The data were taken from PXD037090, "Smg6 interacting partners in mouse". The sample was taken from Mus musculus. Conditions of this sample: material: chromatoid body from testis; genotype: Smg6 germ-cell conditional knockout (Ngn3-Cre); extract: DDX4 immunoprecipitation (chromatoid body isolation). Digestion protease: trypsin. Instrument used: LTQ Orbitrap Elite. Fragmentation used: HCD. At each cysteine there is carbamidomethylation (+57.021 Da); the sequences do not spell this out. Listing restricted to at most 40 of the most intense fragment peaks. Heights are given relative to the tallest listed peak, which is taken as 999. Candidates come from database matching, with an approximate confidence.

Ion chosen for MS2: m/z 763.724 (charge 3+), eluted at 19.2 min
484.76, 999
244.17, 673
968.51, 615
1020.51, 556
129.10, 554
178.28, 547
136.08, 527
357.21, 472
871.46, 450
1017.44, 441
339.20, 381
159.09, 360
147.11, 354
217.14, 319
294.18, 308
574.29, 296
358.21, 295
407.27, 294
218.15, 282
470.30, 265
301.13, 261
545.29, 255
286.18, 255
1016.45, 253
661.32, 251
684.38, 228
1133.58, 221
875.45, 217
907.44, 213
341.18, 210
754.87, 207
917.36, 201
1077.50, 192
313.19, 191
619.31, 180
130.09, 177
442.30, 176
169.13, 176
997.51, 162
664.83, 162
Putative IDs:
1. IMPEEHAVLVSDPPLSPTSNR, 90%
Modified residues: none
Elemental formula: C99H161N27O33S
Monoisotopic mass: 2288.1471 Da
Explained intensity: 28%
Species: Mus musculus
Order taken from the database: I1-V8, V10-D12, P14-L15, P17-R21
Ions assigned: 217.14 -> a2 | 484.76 -> y9^2 | 574.29 -> y5 | 661.32 -> y6 | 871.46 -> y8 | 907.44 -> b8 | 968.51 -> y9 | 1020.51 -> b9